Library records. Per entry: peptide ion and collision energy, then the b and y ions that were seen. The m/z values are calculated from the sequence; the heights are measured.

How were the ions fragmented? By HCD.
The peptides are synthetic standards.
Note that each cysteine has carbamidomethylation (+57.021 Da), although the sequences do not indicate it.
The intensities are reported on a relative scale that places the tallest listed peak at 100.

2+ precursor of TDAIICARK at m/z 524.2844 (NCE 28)
147.113|7[y1]  217.082|40[b2]  288.119|82[b3]  303.214|3[y2]  324.187|3[y5^2+]  374.251|9[y3]  380.729|14[y6^2+]  401.203|28[b4]  416.247|82[y7^2+]  473.761|20[y8^2+]
514.287|6[b5]  534.282|55[y4]  647.366|100[y5]  760.450|28[y6]  831.487|37[y7]  901.456|5[b8]

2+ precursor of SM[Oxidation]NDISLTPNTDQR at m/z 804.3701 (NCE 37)
175.119|13[y1]  235.075|42[b2]  303.178|100[y2]  349.118|9[b3]  418.204|4[y3]  464.145|44[b4]  519.252|4[y4]  577.229|3[b5]  633.295|3[y5]  664.261|1[b6]
730.348|72[y6]  831.396|30[y7]  944.480|18[y8]  1031.512|62[y9]  1144.596|15[y10]  1259.623|4[y11]  1373.666|6[y12]

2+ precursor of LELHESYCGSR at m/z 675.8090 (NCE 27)
175.119|8[y1]  243.134|38[b2]  319.172|7[y3]  356.218|5[b3]  479.203|7[y4]  493.277|25[b4]  498.204|98[y8^2+]  554.746|100[y9^2+]  619.267|20[y10^2+]  622.320|20[b5]
642.266|15[y5]  709.352|6[b6]  729.298|58[y6]  858.341|79[y7]  872.415|4[b7]  995.400|39[y8]  1032.446|3[b8]  1108.484|16[y9]

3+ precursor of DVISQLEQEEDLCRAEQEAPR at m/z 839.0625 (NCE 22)
175.119|2[y1]  215.103|43[b2]  272.172|2[y2]  328.187|26[b3]  343.209|3[y3]  415.219|9[b4]  543.277|9[b5]  558.764|4[y9^2+]  615.306|5[y10^2+]  656.361|11[b6]
672.820|7[y11^2+]  737.341|10[y12^2+]  785.404|6[b7]  800.390|3[y7]  801.862|11[y13^2+]  865.892|22[y14^2+]  930.413|63[y15^2+]  986.955|54[y16^2+]  1050.984|25[y17^2+]  1094.500|100[y18^2+]
1151.042|28[y19^2+]

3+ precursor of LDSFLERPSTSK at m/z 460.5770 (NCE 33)
147.113|33[y1]  229.118|43[b2]  234.145|30[y2]  260.142|1[y5^2+]  316.150|5[b3]  335.193|8[y3]  338.193|4[y6^2+]  402.714|8[y7^2+]  422.225|4[y4]  459.256|42[y8^2+]
463.219|2[b4]  519.277|22[y5]  532.790|44[y9^2+]  576.303|100[b5]  576.306|100[y10^2+]  633.820|95[y11^2+]  675.378|22[y6]  804.421|57[y7]  861.446|2[b7]  917.505|68[y8]
1064.573|12[y9]

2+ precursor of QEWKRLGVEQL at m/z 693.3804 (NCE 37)
132.102|19[y1]  258.108|49[b2]  260.160|20[y2]  444.188|9[b3]  563.804|30[b9^2+]  627.833|25[b10^2+]  814.478|50[y7]  898.489|17[b7]  942.573|43[y8]  997.558|33[b8]
1126.600|36[b9]  1128.652|100[y9]  1257.695|13[y10]

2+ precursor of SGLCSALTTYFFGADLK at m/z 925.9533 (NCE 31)
147.113|10[y1]  258.145|30[b3]  260.197|26[y2]  375.224|18[y3]  418.175|15[b4]  446.261|12[y4]  503.282|56[y5]  505.208|6[b5]  576.245|17[b6]  650.351|50[y6]
689.329|9[b7]  790.376|3[b8]  797.419|45[y7]  960.483|39[y8]  1061.530|50[y9]  1162.578|100[y10]  1275.662|60[y11]  1346.699|33[y12]  1433.731|41[y13]  1593.762|7[y14]

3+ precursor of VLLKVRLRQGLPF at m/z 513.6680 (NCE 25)
213.160|17[b2]  263.139|16[y2]  326.244|1[b3]  489.850|1[b8^2+]  493.798|1[y8^2+]  543.333|5[y9^2+]  553.880|1[b9^2+]  582.390|1[b10^2+]  607.380|17[y10^2+]  638.932|33[b11^2+]
663.922|100[y11^2+]  720.464|23[y12^2+]

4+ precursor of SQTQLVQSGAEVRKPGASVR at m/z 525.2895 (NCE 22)
216.098|33[b2]  317.146|5[b3]  438.581|2[y13^3+]  445.204|2[b4]  481.267|10[y14^3+]  514.290|22[y15^3+]  549.823|2[y10^2+]  551.985|15[y16^3+]  558.288|7[b5]  594.671|18[y17^3+]
613.852|6[y12^2+]  628.353|100[y18^3+]  657.357|21[b6]  657.368|21[y13^2+]  721.397|12[y14^2+]  770.931|5[y15^2+]  827.473|7[y16^2+]

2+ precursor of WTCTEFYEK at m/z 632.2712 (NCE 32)
147.113|41[y1]  276.155|38[y2]  288.134|31[b2]  439.219|67[y3]  448.165|2[b3]  488.708|7[y7^2+]  549.213|1[b4]  586.287|63[y4]  678.255|2[b5]  715.330|28[y5]
816.377|58[y6]  825.324|1[b6]  976.408|100[y7]  988.387|1[b7]  1077.456|76[y8]

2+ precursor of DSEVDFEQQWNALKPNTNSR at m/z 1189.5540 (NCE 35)
175.119|4[y1]  203.066|3[b2]  262.151|3[y2]  332.109|12[b3]  376.194|3[y3]  431.177|6[b4]  477.242|4[y4]  546.204|7[b5]  591.284|3[y5]  650.841|1[y11^2+]
688.337|100[y6]  693.273|4[b6]  714.871|1[y12^2+]  778.900|2[y13^2+]  816.432|24[y7]  822.315|4[b7]  843.421|1[y14^2+]  916.956|3[y15^2+]  929.516|8[y8]  950.374|2[b8]
974.469|2[y16^2+]  1000.553|7[y9]  1024.003|1[y17^2+]  1078.432|2[b9]  1114.596|10[y10]  1132.041|1[y19^2+]  1264.512|1[b10]  1300.676|7[y11]  1428.734|2[y12]  1449.592|1[b12]
1556.793|1[y13]

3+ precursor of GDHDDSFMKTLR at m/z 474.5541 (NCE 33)
173.056|9[b2]  175.119|67[y1]  259.176|16[y4^2+]  288.203|16[y2]  310.115|10[b3]  324.697|9[y5^2+]  389.251|100[y3]  398.231|9[y6^2+]  425.142|7[b4]  441.747|20[y7^2+]
499.260|9[y8^2+]  517.346|98[y4]  540.168|22[b5]  556.774|31[y9^2+]  625.303|18[y10^2+]  627.201|29[b6]  648.386|51[y5]  774.269|24[b7]  795.455|9[y6]

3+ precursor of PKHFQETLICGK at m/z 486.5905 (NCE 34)
147.113|17[y1]  204.134|32[y2]  226.155|19[b2]  255.645|3[b4^2+]  295.670|5[y5^2+]  319.674|10[b5^2+]  346.194|2[y6^2+]  363.214|6[b3]  364.165|100[y3]  384.195|13[b6^2+]
434.719|21[b7^2+]  477.249|78[y4]  491.261|17[b8^2+]  510.282|4[b4]  547.803|7[b9^2+]  590.333|39[y5]  616.808|13[y10^2+]  638.341|8[b5]  656.329|4[b11^2+]  680.856|6[y11^2+]
691.381|31[y6]  767.383|5[b6]  820.423|16[y7]  868.431|5[b7]  948.482|4[y8]  981.515|6[b8]  1095.550|3[y9]